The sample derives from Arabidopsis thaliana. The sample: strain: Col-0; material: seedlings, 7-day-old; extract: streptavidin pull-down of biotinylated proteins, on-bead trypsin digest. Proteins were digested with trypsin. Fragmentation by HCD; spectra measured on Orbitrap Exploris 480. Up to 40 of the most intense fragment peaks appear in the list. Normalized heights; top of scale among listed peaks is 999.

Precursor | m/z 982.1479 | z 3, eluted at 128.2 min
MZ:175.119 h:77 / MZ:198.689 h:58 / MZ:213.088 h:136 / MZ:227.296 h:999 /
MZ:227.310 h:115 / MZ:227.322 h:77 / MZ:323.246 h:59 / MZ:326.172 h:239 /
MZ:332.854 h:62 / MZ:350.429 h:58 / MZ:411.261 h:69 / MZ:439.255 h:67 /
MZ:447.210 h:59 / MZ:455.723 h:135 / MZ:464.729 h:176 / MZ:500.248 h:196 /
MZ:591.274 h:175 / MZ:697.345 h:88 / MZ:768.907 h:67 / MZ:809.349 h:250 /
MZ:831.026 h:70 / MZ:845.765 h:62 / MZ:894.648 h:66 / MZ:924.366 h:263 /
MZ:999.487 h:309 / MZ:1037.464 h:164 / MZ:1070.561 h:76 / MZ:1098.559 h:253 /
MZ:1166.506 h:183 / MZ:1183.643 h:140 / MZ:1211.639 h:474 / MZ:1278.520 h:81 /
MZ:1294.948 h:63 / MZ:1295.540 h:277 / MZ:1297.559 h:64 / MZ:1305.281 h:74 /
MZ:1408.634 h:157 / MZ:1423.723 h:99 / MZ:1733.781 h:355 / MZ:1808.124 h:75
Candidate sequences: {"QRENEASLAVLPDLLEELDSMSEEAR": "confident"}
Precursor mass error: +3.0 ppm
Ions assigned:
| m/z | ion |
|---|---|
| 175.119 | y1+ |
| 213.088 | int(PD) |
| 326.172 | int(LPD) |
| 439.255 | int(LPDL) |
| 455.723 | b8-H2O++ |
| 464.729 | b8++ |
| 500.248 | b9++ |
| 591.274 | y5+ |
| 697.345 | int(PDLLEE) |
| 768.907 | b14++ |
| 809.349 | y7+ |
| 924.366 | y8+ |
| 999.487 | b9+ |
| 1037.464 | y9+ |
| 1070.561 | a10+ |
| 1098.559 | b10+ |
| 1166.506 | y10+ |
| 1183.643 | a11+ |
| 1211.639 | b11+ |
| 1278.520 | y11-NH3+ |
| 1295.540 | y11+ |
| 1408.634 | y12+ |
| 1423.723 | b13+ |
| 1733.781 | y15+ |